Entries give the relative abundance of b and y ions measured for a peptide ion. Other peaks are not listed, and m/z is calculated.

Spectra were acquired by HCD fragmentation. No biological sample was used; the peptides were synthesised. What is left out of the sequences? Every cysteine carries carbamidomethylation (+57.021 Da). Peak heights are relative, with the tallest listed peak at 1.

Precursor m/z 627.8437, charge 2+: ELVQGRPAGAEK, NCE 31
147.113	0.48 "y1"
243.134	0.96 "b2"
276.155	0.16 "y2"
342.202	0.17 "b3"
347.193	0.05 "y3"
393.217	0.02 "y8++"
404.214	0.14 "y4"
457.246	0.37 "y9++"
470.261	0.02 "b4"
475.251	0.01 "y5"
506.780	0.99 "y10++"
563.322	0.46 "y11++"
572.304	0.31 "y6"
683.383	0.19 "b6"
728.405	0.08 "y7"
785.426	0.77 "y8"
851.473	0.09 "b8"
908.495	0.07 "b9"
913.485	1.00 "y9"
979.532	0.26 "b10"
1012.553	0.71 "y10"
1108.575	0.54 "b11"
1125.637	0.02 "y11"

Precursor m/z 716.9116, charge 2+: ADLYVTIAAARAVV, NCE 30
187.071	0.05 "b2"
300.155	0.61 "b3"
463.219	0.26 "b4"
515.330	0.11 "y5"
562.287	0.15 "b5"
573.319	0.06 "b11++"
586.367	0.23 "y6"
657.404	0.49 "y7"
663.335	0.05 "b6"
770.488	0.31 "y8"
776.419	0.03 "b7"
871.536	1.00 "y9"
970.604	0.49 "y10"
1133.668	0.15 "y11"
1145.631	0.23 "b11"

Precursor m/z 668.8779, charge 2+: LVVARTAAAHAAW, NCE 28
205.097	0.08 "y1"
213.160	0.04 "b2"
276.134	0.03 "y2"
347.171	0.02 "y3"
484.230	0.07 "y4"
495.796	0.78 "b10++"
531.314	1.00 "b11++"
555.267	0.02 "y5"
562.802	0.04 "y11++"
566.833	0.85 "b12++"
612.336	0.01 "y12++"
626.305	0.01 "y6"
711.451	0.02 "b7"
782.488	0.05 "b8"
853.525	0.28 "b9"
990.584	0.07 "b10"
1025.528	0.01 "y10"
1061.621	0.02 "b11"
1124.596	0.02 "y11"

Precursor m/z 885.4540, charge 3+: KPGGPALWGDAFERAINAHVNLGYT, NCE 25
120.066	0.07 "y1"
226.155	0.47 "b2"
283.129	0.27 "y2"
340.150	0.13 "y3"
340.198	0.13 "b4"
453.234	0.20 "y4"
567.277	0.47 "y5"
621.372	0.13 "b7"
664.857	0.07 "y12++"
666.346	0.20 "y6"
729.378	0.33 "y13++"
741.878	0.13 "b14++"
777.397	0.13 "b15++"
803.405	0.40 "y7"
833.939	0.33 "b16++"
838.431	0.60 "y15++"
874.442	0.47 "y8"
890.960	0.33 "b17++"
926.479	0.93 "b18++"
979.500	0.53 "b10"
988.485	0.13 "y9"
995.008	0.87 "b19++"
1017.495	0.13 "y18++"
1044.542	1.00 "b20++"
1101.569	0.27 "y10"
1158.082	0.20 "y21++"
1186.617	0.20 "b23++"
1215.104	0.20 "y23++"
1263.630	0.20 "y24++"

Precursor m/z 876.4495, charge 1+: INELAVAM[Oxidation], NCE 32
166.053	0.36 "y1"
228.134	0.26 "b2"
237.090	0.50 "y2"
336.159	0.14 "y3"
357.177	1.00 "b3"
407.196	0.13 "y4"
470.261	0.17 "b4"
541.298	0.25 "b5"
640.366	0.10 "b6"
711.404	0.05 "b7"

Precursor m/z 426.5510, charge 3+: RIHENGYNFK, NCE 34
147.113	0.37 "y1"
204.129	0.39 "b3++"
268.651	0.21 "b4++"
270.192	0.40 "b2"
286.147	0.02 "y4++"
294.181	0.30 "y2"
325.672	0.26 "b5++"
354.183	0.64 "b6++"
407.251	1.00 "b3"
408.224	0.16 "y3"
435.714	0.07 "b7++"
492.736	0.13 "b8++"
536.294	0.18 "b4"
566.270	0.01 "b9++"
571.287	0.08 "y4"
628.309	0.23 "y5"
650.337	0.05 "b5"
707.358	0.36 "b6"
742.352	0.17 "y6"
870.422	0.15 "b7"
984.465	0.16 "b8"

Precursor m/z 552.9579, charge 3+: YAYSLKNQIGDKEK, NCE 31
147.113	0.34 "y1"
235.108	0.38 "b2"
276.155	0.09 "y2"
404.250	0.10 "y3"
519.277	0.04 "y4"
530.293	0.15 "y9++"
576.299	0.35 "y5"
586.835	0.12 "y10++"
630.351	0.44 "y11++"
689.383	0.09 "y6"
711.883	1.00 "y12++"
747.402	0.46 "y13++"
931.484	0.18 "y8"
968.484	0.07 "b8"
1059.579	0.03 "y9"